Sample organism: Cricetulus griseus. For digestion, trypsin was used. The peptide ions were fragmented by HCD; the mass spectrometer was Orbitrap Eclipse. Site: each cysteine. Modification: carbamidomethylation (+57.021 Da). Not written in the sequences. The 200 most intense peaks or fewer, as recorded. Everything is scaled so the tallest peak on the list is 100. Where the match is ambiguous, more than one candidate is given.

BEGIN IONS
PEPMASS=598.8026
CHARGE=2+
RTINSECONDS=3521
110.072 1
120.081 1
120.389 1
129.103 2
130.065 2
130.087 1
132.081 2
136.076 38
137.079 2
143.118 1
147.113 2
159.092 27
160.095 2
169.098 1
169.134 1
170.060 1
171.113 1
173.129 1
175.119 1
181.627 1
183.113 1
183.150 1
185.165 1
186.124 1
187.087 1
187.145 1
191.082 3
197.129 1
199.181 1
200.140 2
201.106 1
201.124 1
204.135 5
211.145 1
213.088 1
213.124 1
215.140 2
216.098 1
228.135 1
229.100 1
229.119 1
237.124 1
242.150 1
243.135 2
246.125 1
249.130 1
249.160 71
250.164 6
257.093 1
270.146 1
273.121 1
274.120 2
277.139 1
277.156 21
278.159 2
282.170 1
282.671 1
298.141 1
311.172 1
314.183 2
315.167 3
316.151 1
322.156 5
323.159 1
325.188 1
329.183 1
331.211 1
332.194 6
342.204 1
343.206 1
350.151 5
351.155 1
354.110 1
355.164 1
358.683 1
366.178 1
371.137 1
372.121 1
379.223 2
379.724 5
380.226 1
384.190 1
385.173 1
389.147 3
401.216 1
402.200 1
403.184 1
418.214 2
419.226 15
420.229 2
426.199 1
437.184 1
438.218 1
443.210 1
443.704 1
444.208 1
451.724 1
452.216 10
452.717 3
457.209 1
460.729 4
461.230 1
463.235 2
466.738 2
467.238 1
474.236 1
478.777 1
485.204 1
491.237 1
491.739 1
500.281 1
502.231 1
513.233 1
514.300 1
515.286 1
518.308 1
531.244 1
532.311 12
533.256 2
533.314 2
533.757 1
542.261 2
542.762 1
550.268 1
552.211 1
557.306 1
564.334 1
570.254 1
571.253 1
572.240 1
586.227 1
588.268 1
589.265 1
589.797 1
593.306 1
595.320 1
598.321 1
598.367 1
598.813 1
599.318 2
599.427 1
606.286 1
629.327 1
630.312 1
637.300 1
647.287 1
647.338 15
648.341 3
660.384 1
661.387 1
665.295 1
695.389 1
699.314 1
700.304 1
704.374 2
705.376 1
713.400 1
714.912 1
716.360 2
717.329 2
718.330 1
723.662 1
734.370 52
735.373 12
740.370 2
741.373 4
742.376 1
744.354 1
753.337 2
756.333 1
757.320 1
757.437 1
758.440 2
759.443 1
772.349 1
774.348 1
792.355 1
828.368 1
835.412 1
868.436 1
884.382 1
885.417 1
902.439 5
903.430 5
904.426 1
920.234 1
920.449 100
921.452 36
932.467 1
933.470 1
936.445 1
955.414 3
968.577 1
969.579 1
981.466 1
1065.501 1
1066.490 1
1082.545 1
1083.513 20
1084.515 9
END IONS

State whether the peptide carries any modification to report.
Negative.

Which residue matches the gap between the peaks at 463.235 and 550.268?
Here the gap is 87.033, a match for serine (S) with its residue mass of 87.032.

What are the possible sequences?
IYWSDLSQGK
Confidence in the match: 99%
Not ruled out: none

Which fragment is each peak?
| m/z | ion |
|---|---|
| 129.103 | y1-H2O |
| 130.087 | y1-NH3 |
| 136.076 | imm(Y) |
| 137.079 | imm(Y) iso1 |
| 147.113 | y1 |
| 159.092 | imm(W) |
| 160.095 | imm(W) iso1 |
| 173.129 | int. LS-CO |
| 183.113 | int. LS-H2O |
| 186.124 | y2-H2O |
| 201.124 | int. LS |
| 204.135 | y2 |
| 216.098 | int. SQ |
| 229.119 | int. DL |
| 246.125 | int. WS-CO |
| 249.160 | a2 |
| 250.164 | a2 iso1 |
| 273.121 | int. SQG |
| 274.120 | int. WS |
| 277.156 | b2 |
| 278.159 | b2 iso1 |
| 298.141 | int. SDL-H2O |
| 311.172 | int. LSQ-H2O |
| 314.183 | y3-H2O |
| 315.167 | y3-NH3 |
| 316.151 | int. SDL |
| 322.156 | int. YW-CO |
| 323.159 | int. YW-CO iso1 |
| 329.183 | int. LSQ |
| 332.194 | y3 |
| 350.151 | int. YW |
| 351.155 | int. YW iso1 |
| 358.683 | y7-H2O 2+ |
| 371.137 | int. WSD-H2O |
| 389.147 | int. WSD |
| 401.216 | y4-H2O |
| 402.200 | y4-NH3 |
| 403.184 | int. SDLS |
| 419.226 | y4 |
| 420.229 | y4 iso1 |
| 437.184 | int. YWS |
| 444.208 | int. DLSQ |
| 451.724 | y8-H2O 2+ |
| 452.216 | y8-NH3 2+ |
| 452.717 | y8-NH3 2+ iso1 |
| 460.729 | y8 2+ |
| 461.230 | y8 2+ iso1 |
| 463.235 | b3 |
| 502.231 | int. WSDL |
| 514.300 | y5-H2O |
| 515.286 | y5-NH3 |
| 532.311 | y5 |
| 533.256 | y9-H2O 2+ |
| 533.314 | y5 iso1 |
| 533.757 | y9-H2O 2+ iso1 |
| 542.261 | y9 2+ |
| 542.762 | y9 2+ iso1 |
| 550.268 | b4 |
| 552.211 | int. YWSD |
| 589.797 | precursor-H2O 2+ |
| 629.327 | y6-H2O |
| 630.312 | y6-NH3 |
| 637.300 | a5 |
| 647.287 | b5-H2O |
| 647.338 | y6 |
| 648.341 | y6 iso1 |
| 665.295 | b5 |
| 716.360 | y7-H2O |
| 734.370 | y7 |
| 735.373 | y7 iso1 |
| 902.439 | y8-H2O |
| 903.430 | y8-NH3 |
| 904.426 | y8-NH3 iso1 |
| 920.449 | y8 |
| 921.452 | y8 iso1 |
| 1065.501 | y9-H2O |
| 1066.490 | y9-NH3 |
| 1083.513 | y9 |
| 1084.515 | y9 iso1 |
Probable second peptide in the scan: LEAMCFDGVR [z=2] - y1 175.119, b2 243.135, y3 331.211, y5 593.306, y6 753.337, y7 884.382, y8 955.414